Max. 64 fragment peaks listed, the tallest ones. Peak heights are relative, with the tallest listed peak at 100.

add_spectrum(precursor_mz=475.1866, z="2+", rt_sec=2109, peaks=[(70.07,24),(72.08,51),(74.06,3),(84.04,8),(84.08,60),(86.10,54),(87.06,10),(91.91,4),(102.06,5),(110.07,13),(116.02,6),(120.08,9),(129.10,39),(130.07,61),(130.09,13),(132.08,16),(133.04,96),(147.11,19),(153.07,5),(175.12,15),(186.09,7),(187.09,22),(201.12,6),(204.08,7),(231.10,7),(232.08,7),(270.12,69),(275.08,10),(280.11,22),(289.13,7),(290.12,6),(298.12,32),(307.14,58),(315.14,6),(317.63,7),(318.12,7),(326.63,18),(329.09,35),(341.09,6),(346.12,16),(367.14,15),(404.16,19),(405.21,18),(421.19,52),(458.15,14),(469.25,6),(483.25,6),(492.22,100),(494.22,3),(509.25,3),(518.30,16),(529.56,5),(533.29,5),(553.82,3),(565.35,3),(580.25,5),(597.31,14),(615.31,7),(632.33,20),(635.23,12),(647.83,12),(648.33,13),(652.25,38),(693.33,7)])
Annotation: 147.11 [y1+], 307.14 [y2+], 421.19 [y3+], 492.22 [y4+], 652.25 [y5+], 326.63 [y5++], 298.12 [b2+], 458.15 [b3+], 129.10 [y1-H2O+], 130.09 [y1-NH3+], 289.13 [y2-H2O+], 290.12 [y2-NH3+], 404.16 [y3-NH3+], 635.23 [y5-NH3+], 318.12 [y5-NH3++], 280.11 [b2-H2O+], 84.04 [a1+], 270.12 [a2+], 346.12 [internal-C[+57.0215]AN], 84.08 [Imm-K-NH3], 87.06 [Imm-N], 133.04 [Imm-C(cam)]
Top hit: [-17.0265]-QWC[+57.0215]ANC[+57.0215]K (prob. 0.99)
Theoretical neutral mass: 948.3582 Da | Mass error: +0.5 ppm | Explained intensity: 57% | From protein: MYND-type zinc finger-containing chromatin reader ZMYND8 (ZMYND8, Q9ULU4) | Position in protein: 1026-1032 | Residues whose order the peaks leave open: Q1-W2

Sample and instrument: In terms of species, the sample is from Homo sapiens. Experimental condition: strain: U2OS; treatment: hydroxyurea; time: 24 h; extract: His10-SUMO-2 conjugate purification (denaturing). Protein digestion was performed with trypsin. Ions fragmented via HCD.